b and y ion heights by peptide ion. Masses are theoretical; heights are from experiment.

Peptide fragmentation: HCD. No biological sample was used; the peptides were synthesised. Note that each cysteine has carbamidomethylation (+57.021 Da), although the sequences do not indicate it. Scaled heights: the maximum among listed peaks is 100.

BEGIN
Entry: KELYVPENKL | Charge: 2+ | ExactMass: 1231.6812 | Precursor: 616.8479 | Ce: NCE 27
       mass abundance %       label
===================================
    132.102           2          y1
    258.145           9          b2
    260.197          11          y2
    371.229          11          b3
    374.240          14          y3
    487.253           2       b8 2+
    503.282           2          y4
    534.292          14          b4
    551.301           5       b9 2+
    600.335         100          y5
    633.361          84          b5
    699.404          18          y6
    730.413           2          b6
    859.456          19          b7
    862.467          17          y7
    973.499          16          b8
    975.551          27          y8
   1101.594           3          b9
   1104.594          24          y9
END

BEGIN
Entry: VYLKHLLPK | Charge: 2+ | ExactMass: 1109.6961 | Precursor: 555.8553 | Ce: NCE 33
       mass abundance %       label
===================================
    147.113          32          y1
    244.166         100          y2
    263.139          31          b2
    357.250          10          y3
    368.247           3       y6 2+
    376.223           6          b3
    424.789          10       y7 2+
    470.334           4          y4
    506.321          19       y8 2+
    607.393          21          y5
    641.377           3          b5
    735.488          17          y6
    754.461          20          b6
    848.572          20          y7
    867.545          25          b7
   1011.635           5          y8
END

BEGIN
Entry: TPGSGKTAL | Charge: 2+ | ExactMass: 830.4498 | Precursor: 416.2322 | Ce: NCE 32
       mass abundance %       label
===================================
    132.102          15          y1
    199.108          15          b2
    203.139           7          y2
    365.708         100       y8 2+
    489.303           7          y5
    528.278           5          b6
    576.335          13          y6
    633.357          53          y7
    730.409           9          y8
END

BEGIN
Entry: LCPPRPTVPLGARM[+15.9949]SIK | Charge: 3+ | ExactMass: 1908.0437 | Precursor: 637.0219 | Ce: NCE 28
       mass abundance %       label
===================================
    147.113           8          y1
    260.197           1          y2
    274.122          25          b2
    389.716           1       y7 2+
    461.252           1       b8 2+
    494.784          12       y9 2+
    509.779           1       b9 2+
    544.318           1      y10 2+
    721.403           2          y6
    721.419           2      y13 2+
    769.945           5      y14 2+
    778.424           4          y7
    818.472         100      y15 2+
    822.429           1          b7
    825.434           2      b15 2+
    881.976           7      b16 2+
    891.508           2          y8
    898.487           4      y16 2+
    921.497           8          b8
    988.561           4          y9
END

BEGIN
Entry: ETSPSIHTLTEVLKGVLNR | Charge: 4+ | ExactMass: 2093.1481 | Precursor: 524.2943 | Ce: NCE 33
       mass abundance %       label
===================================
    175.119           9          y1
    231.098           8          b2
    343.719          10       y6 2+
    402.246           9          y3
    493.960          27      y13 3+
    558.336          69          y5
    560.665          31      y15 3+
    564.840          29      y10 2+
    593.016         100      y16 3+
    621.382          23      y11 2+
    622.027          47      y17 3+
    671.906          20      y12 2+
    686.431          15          y6
    740.436          35      y13 2+
END

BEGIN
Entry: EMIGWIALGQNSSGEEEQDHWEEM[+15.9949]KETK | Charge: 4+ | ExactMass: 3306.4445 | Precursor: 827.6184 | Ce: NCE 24
       mass abundance %       label
===================================
    147.113           5          y1
    248.160           9          y2
    261.090          78          b2
    374.174          24          b3
    377.203           4          y3
    431.196          11          b4
    548.753           3       y8 2+
    617.275          48          b5
    617.282          48       y9 2+
    640.935           7      y15 3+
    652.333           6          y5
    669.946          12      y16 3+
    698.957           9      y17 3+
    730.359          36          b6
    736.971          12      y18 3+
    738.825           6      y11 2+
    779.657          18      y19 3+
    781.376           4          y6
    798.664          55      y20 3+
    801.396          59          b7
    803.346          16      y12 2+
    836.359          67      y21 3+
    860.038          99      y22 3+
    867.867          22      y13 2+
    897.733         100      y23 3+
    910.419           5          y7
    914.480          20          b8
    932.389          13      y14 2+
    959.759          16      y24 3+
    960.899          74      y15 2+
    971.502           6          b9
    978.766          27      y25 3+
   1004.415          87      y16 2+
   1016.461          17      y26 3+
   1047.932          63      y17 2+
   1099.560           6         b10
   1104.953          80      y18 2+
   1168.982           9      y19 2+
   1197.493          70      y20 2+
   1233.557           7          y9
   1254.035          18      y21 2+
   1289.554          19      y22 2+
END

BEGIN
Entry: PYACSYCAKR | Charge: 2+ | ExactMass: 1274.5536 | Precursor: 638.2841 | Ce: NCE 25
       mass abundance %       label
===================================
    175.119          20          y1
    261.123          57          b2
    303.214           4          y2
    332.160          37          b3
    374.251           4          y3
    472.707           7       y7 2+
    492.191          15          b4
    508.226          46       y8 2+
    534.282          12          y4
    551.228           1       b9 2+
    579.223           6          b5
    589.758          54       y9 2+
    697.345          14          y5
    742.286           3          b6
    784.377          37          y6
    902.317           2          b7
    944.408          50          y7
    973.354           2          b8
   1015.445         100          y8
   1101.449           9          b9
   1178.508          22          y9
END

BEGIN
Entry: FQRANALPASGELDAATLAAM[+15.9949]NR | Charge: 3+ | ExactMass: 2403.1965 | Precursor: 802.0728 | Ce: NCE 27
       mass abundance %       label
===================================
    289.162           5          y2
    346.181           4       y6 2+
    401.222           4       b7 2+
    436.197          16          y3
    449.748           5       b8 2+
    485.267           5       b9 2+
    507.234          42          y4
    557.294           6      b11 2+
    578.271          72          y5
    617.315           4          b5
    621.815          26      b12 2+
    678.357          13      b13 2+
    688.353          11          b6
    691.356          31          y6
    735.870          11      b14 2+
    771.389          20      b15 2+
    792.403          66          y7
    801.437         100          b7
    806.908          19      b16 2+
    857.431          13      b17 2+
    863.440          36          y8
    894.451           5      y18 2+
    934.477          19          y9
    949.492           6      b19 2+
    969.526          10          b9
   1049.504          42         y10
   1056.558           8         b10
   1162.589          10         y11
   1242.623          16         b12
   1348.653           4         y13
END

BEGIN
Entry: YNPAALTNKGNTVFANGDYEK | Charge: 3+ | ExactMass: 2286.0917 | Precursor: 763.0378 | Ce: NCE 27
       mass abundance %       label
===================================
    147.113           6          y1
    276.155           3          y2
    278.114          44          b2
    375.166           3          b3
    439.219           8          y3
    446.203           5          b4
    472.211           6       y8 2+
    517.241           6          b5
    611.267          11          y5
    623.315           5      b12 2+
    630.325           5          b6
    721.849           2      y13 2+
    725.310          16          y6
    731.372           5          b7
    778.871           7      y14 2+
    796.347          23          y7
    829.394          25      y15 2+
    885.936          27      y16 2+
    921.455          42      y17 2+
    943.416          60          y8
    956.974          19      y18 2+
   1005.500         100      y19 2+
   1030.532           2         b10
   1042.484           9          y9
   1062.521           2      y20 2+
   1143.532           3         y10
   1314.596           7         y12
   1442.691           2         y13
END

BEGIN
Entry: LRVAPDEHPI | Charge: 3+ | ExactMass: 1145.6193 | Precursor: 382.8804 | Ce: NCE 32
       mass abundance %       label
===================================
    132.102           5          y1
    185.134           3       b3 2+
    229.155          68          y2
    270.192          86          b2
    354.172          15       y6 2+
    366.214           8          y3
    369.261          63          b3
    440.298         100          b4
    495.256          11          y4
    610.283          25          y5
    652.378           9          b6
    707.336          18          y6
    781.420           3          b7
END

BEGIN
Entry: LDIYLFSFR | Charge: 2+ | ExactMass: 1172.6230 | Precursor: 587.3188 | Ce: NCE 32
       mass abundance %       label
===================================
    175.119          17          y1
    229.118          71          b2
    322.187           5          y2
    342.202          17          b3
    409.219          14          y3
    505.266           6          b4
    556.288          52          y4
    669.372          68          y5
    832.435         100          y6
END

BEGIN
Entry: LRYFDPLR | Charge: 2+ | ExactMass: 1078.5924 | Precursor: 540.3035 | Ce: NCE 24
       mass abundance %       label
===================================
    175.119           6          y1
    270.192           1          b2
    385.256         100          y3
    695.351          87          b5
    810.414           4          y6
    905.488           6          b7
END

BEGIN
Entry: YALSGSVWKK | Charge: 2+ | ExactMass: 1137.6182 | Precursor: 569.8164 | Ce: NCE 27
       mass abundance %       label
===================================
    147.113          12          y1
    235.108         100          b2
    275.208           8          y2
    348.192          16          b3
    352.708           1       y6 2+
    396.224           6       y7 2+
    435.224           6          b4
    452.766          74       y8 2+
    461.287           9          y3
    488.285          31       y9 2+
    492.245           1          b5
    560.355           4          y4
    579.277           1          b6
    647.388           6          y5
    678.346           2          b7
    704.409          39          y6
    791.441          94          y7
    864.425           2          b8
    904.525          84          y8
    975.562          19          y9
    992.520           2          b9
END

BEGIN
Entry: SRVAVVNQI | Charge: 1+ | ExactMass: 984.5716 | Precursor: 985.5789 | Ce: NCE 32
       mass abundance %       label
===================================
    244.140          55          b2
    260.160          51          y2
    343.209          30          b3
    374.203          61          y3
    513.314          43          b5
    612.383          66          b6
    726.426          84          b7
    854.484         100          b8
END